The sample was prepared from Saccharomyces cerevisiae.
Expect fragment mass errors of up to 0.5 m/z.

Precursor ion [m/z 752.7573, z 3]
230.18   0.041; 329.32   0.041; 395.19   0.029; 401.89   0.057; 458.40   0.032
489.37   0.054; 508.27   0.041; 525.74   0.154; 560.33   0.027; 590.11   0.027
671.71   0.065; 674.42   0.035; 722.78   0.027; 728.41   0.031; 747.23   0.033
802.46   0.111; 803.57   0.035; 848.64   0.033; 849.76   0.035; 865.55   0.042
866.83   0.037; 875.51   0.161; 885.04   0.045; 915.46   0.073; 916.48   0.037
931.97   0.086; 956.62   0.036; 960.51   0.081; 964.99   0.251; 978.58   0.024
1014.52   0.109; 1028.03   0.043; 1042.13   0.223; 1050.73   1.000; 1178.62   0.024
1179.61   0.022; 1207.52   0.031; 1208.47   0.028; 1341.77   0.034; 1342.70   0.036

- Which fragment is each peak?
  964.99 is y14++, 525.74 is y7++, 802.46 is b5, 931.97 is b12++, 960.51 is b13++, 915.46 is b6, 671.71 is y9++, 489.37 is b2, 865.55 is y5, 329.32 is b1, 508.27 is y4, 916.48 is b6 13C, 674.42 is b4, 803.57 is b5 13C, 1341.77 is y9, 848.64 is y5-NH3, 1207.52 is b8, 395.19 is y3, 1208.47 is b8 13C, 560.33 is b3, 978.58 is y6, 1178.62 is y8

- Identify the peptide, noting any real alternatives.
  * [+229.1629]-VC[+57.0215]ANQIYEAIK[+229.1629]LGYR (99%)

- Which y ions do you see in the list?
  y3, y4, y5, y6, y7, y8, y9 and y14.